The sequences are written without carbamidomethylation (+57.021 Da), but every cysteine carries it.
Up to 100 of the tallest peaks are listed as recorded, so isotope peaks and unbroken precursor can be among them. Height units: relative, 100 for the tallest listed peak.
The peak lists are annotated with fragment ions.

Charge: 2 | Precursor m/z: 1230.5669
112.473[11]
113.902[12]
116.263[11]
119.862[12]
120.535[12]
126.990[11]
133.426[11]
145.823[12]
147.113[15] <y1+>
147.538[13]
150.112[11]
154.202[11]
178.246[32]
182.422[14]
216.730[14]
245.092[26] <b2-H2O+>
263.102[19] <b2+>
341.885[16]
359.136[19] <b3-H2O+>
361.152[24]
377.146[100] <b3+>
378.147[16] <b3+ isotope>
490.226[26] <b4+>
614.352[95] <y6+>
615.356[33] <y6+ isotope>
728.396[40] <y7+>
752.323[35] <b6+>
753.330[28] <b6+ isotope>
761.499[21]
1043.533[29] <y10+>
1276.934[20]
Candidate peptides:
#1 (ac)-YGNLFDMYEEITDVNPGELAK (40%)
Observed mass: 2459.119 Da

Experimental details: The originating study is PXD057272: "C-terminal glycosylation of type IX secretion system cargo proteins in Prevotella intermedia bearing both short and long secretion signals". The specimen is from Prevotella intermedia ATCC 25611 = DSM 20706. Sample details: strain: ATCC 25611; medium: brain-heart infusion and tryptic soy broth with hemin, vitamin K and cysteine; time: 24 h growth. Proteins were digested with trypsin. Acquisition was done on Orbitrap Fusion Lumos.